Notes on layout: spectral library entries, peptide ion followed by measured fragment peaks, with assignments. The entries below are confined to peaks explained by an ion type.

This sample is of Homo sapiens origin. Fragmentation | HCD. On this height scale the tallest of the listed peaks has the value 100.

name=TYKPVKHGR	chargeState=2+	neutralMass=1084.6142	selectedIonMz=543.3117
#Peak m/z | RelativeIntensity | ion
175.118 | 2 | y1
232.140 | 2 | y2
237.122 | 26 | a2
265.119 | 4 | b2
292.167 | 3 | internal-YK
347.210 | 7 | y6++
369.198 | 3 | y3
411.257 | 18 | y7++
492.792 | 3 | y8++
497.293 | 4 | y4
596.363 | 2 | y5
676.391 | 4 | y6-NH3
693.414 | 100 | y6
821.510 | 12 | y7
Conf.: 99%

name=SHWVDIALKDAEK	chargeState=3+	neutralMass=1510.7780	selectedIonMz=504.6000
#Peak m/z | RelativeIntensity | ion
110.072 | 10 | imm(H)
129.103 | 37 | y1-H2O
130.087 | 18 | y1-NH3
147.113 | 23 | y1
159.092 | 12 | imm(W)
197.104 | 15 | a2
225.099 | 100 | b2
276.156 | 9 | y2
286.156 | 6 | internal-WV
347.194 | 17 | y3
352.203 | 10 | y6++
387.722 | 13 | y7++
401.182 | 9 | internal-WVD
411.179 | 28 | b3
444.208 | 9 | y4-H2O
444.265 | 23 | y8++
462.221 | 30 | y4
475.591 | 15 | y12+++
501.778 | 6 | y9++
510.248 | 9 | b4
551.314 | 11 | y10++
590.317 | 33 | y5
625.274 | 49 | b5
635.840 | 9 | y11-NH3++
644.352 | 24 | y11++
703.400 | 33 | y6
738.358 | 20 | b6
774.438 | 29 | y7
809.396 | 20 | b7
887.518 | 7 | y8
922.479 | 6 | b8
1002.549 | 24 | y9
Conf.: 90%

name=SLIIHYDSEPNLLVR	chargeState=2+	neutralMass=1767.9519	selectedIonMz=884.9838
#Peak m/z | RelativeIntensity | ion
110.071 | 100 | imm(H)
136.075 | 8 | imm(Y)
158.092 | 4 | y1-NH3
173.128 | 29 | a2
175.119 | 28 | y1
201.123 | 64 | b2
212.102 | 9 | internal-PN
223.155 | 4 | internal-IH-CO
227.102 | 4 | internal-EP
251.150 | 16 | internal-IH
273.135 | 15 | internal-HY-CO
301.129 | 13 | internal-HY
314.207 | 36 | b3
325.186 | 6 | internal-PNL
341.144 | 5 | internal-EPN
364.235 | 6 | internal-IIH
387.272 | 6 | y3
414.215 | 3 | internal-IHY
536.357 | 6 | a5
564.350 | 7 | b5
694.428 | 4 | y6-NH3
711.451 | 29 | y6
840.495 | 3 | y7
927.525 | 31 | y8
1042.552 | 37 | y9
1205.613 | 43 | y10
1342.672 | 17 | y11
Conf.: 98%

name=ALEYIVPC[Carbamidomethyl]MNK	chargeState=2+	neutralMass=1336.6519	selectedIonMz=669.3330
#Peak m/z | RelativeIntensity | ion
102.055 | 6 | imm(E)
104.053 | 7 | imm(M)
129.102 | 15 | y1-H2O
130.086 | 6 | y1-NH3
136.075 | 16 | imm(Y)
147.112 | 9 | y1
157.133 | 73 | a2
185.128 | 65 | b2
185.164 | 4 | internal-IV-CO
197.128 | 4 | internal-VP
213.159 | 4 | internal-IV
249.159 | 5 | internal-YI-CO
258.090 | 22 | internal-PC[Carbamidomethyl]
261.155 | 8 | y2
265.117 | 10 | internal-EY-CO
277.153 | 6 | internal-YI
293.112 | 13 | internal-EY
314.170 | 26 | b3
388.187 | 8 | internal-LEY-H2O
389.130 | 10 | internal-PC[Carbamidomethyl]M
392.195 | 12 | y3
406.198 | 8 | internal-LEY
449.237 | 4 | a4
477.233 | 10 | b4
503.175 | 5 | internal-PC[Carbamidomethyl]MN
552.226 | 8 | y4
632.250 | 8 | y5-NH3
649.278 | 100 | y5
748.347 | 25 | y6
861.430 | 11 | y7
1024.490 | 11 | y8
Conf.: 99%